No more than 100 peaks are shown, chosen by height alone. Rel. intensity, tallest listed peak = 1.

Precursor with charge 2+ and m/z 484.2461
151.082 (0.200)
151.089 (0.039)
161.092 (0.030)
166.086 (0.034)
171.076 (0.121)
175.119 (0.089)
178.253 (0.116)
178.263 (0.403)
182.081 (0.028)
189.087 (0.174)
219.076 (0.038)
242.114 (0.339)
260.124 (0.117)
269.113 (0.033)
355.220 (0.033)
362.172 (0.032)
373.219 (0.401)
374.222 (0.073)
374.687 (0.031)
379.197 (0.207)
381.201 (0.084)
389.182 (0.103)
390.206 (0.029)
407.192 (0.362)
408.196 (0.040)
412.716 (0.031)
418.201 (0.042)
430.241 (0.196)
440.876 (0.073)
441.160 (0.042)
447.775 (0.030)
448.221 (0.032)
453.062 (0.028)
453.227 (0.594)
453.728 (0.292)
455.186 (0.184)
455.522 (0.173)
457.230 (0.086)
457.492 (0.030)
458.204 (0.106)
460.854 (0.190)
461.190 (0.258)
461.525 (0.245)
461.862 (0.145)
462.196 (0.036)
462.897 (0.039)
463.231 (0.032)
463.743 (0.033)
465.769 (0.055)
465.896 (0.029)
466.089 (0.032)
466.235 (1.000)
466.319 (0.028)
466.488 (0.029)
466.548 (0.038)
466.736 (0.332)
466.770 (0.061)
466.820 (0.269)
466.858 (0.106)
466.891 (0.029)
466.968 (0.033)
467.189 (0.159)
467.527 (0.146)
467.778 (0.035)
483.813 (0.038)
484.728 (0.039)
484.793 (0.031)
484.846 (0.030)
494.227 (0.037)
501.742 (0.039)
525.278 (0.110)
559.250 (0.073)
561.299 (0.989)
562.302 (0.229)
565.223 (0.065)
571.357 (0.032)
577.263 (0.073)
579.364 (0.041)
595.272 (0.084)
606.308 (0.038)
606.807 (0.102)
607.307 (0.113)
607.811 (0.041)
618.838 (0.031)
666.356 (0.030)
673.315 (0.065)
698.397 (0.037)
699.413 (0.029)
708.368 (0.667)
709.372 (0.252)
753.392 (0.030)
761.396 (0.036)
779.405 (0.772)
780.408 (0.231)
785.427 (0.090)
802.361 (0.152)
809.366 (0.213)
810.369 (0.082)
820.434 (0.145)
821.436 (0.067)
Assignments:
a2: 161.092
b2-H2O: 171.076
y1: 175.119
b2: 189.087
b3-H2O: 242.114
b3: 260.124
y3: 373.219
y3 isotope: 374.222
a4: 379.197
y7-H2O++: 381.201
b4-H2O: 389.182
y7++: 390.206
b4: 407.192
b4 isotope: 408.196
b5: 494.227
y5: 561.299
y5 isotope: 562.302
b6-H2O: 577.263
b6: 595.272
y6: 708.368
y6 isotope: 709.372
y7-H2O: 761.396
y7: 779.405
y7 isotope: 780.408
Peptide: TSAFSTPTR
ID confidence: firm, 99%
Calculated mass: 966.4771 Da
Precursor mass error: +0.6 ppm
Share of listed intensity explained: 41%
Backbone bonds with an ion: 6 of 8
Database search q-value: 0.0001
Source protein: PH-interacting protein (PHIP, Q8WWQ0)
Order not shown by the fragments: T1-S2, P7-T8

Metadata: Species sampled: Homo sapiens. The sample: material: brain tumor tissue; clinical group: medulloblastoma; extract: HLA class I immunoprecipitation (W6/32). Protease: none. Mass spectrometer: Orbitrap Fusion Lumos. Fragmentation method: CID.